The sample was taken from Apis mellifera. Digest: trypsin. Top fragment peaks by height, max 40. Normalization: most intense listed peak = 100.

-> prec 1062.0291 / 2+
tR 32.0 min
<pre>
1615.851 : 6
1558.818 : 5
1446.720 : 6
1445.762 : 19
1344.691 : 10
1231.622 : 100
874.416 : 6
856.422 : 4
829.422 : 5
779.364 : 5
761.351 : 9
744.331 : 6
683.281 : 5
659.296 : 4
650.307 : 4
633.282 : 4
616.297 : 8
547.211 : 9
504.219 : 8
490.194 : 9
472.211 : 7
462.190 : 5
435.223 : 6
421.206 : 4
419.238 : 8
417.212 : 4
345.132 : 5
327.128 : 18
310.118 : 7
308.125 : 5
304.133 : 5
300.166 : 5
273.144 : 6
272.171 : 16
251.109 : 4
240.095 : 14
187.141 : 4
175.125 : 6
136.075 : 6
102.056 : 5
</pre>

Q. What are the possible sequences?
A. EQSYGLTLPSWTNNIFPR
Confidence: confident
Also possible: none

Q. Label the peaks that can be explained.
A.
mz,ion
1231.622,y10
1445.762,y12
327.128,b3-H2O
272.171,y2
240.095,b2-H2O
1344.691,y11
490.194,b4-H2O
547.211,b5-H2O
761.351,b7-H2O
616.297,y10(2+)
419.238,y3
472.211,int(PSWT)
874.416,b8-H2O
435.223,int(YGLT)
175.125,y1
1615.851,y14
136.075,immonium Y
102.056,a1
308.125,int(SYG)
1558.818,y13
779.364,b7
345.132,b3
421.206,int(SYGL)